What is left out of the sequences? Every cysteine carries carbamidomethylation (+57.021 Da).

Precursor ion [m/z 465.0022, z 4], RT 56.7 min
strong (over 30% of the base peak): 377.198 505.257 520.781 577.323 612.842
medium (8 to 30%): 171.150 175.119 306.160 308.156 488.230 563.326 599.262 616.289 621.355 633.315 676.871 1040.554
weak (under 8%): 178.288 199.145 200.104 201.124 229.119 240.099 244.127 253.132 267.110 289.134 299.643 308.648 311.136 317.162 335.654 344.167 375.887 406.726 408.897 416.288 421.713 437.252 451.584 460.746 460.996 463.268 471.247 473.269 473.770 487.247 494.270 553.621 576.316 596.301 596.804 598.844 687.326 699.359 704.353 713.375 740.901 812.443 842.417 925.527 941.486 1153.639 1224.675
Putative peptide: VVEHPHILDIAQQAMR (prob. 99%)
Monoisotopic mass: 1855.9727 Da | Precursor mass error: +3.8 ppm | Bonds covered: 11 of 15
Peak identities:
mz,ion
175.119,y1
306.160,y2
377.198,y3
505.257,y4
253.132,y4^2
633.315,y5
317.162,y5^2
704.353,y6
553.621,y14^3
199.145,b2
699.359,b6
812.443,b7
406.726,b7^2
925.527,b8
463.268,b8^2
1040.554,b9
520.781,b9^2
1153.639,b10
577.323,b10^2
1224.675,b11
612.842,b11^2
408.897,b11^3
676.871,b12^2
451.584,b12^3
740.901,b13^2
494.270,b13^3
289.134,y2-NH3
487.247,y4-H2O
488.230,y4-NH3
616.289,y5-NH3
308.648,y5-NH3^2
687.326,y6-NH3
344.167,y6-NH3^2
171.150,a2
460.746,precursor-NH3^4
200.104,internal AQ
201.124,internal VE-CO
229.119,internal VE
267.110,internal EH
576.316,internal PHILD
460.996,precursor-NH3^4 M+1

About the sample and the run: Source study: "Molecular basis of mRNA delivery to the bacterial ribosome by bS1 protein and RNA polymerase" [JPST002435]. The sample is from Escherichia coli. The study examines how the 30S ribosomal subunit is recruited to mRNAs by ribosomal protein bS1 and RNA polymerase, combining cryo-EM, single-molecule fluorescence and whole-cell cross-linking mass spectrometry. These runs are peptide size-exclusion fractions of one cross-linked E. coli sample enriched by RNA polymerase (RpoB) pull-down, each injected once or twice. Experimental condition: fraction: peptide SEC fraction 9. Digestion enzyme: trypsin. Fragmentation: HCD; instrument: Orbitrap Fusion Lumos.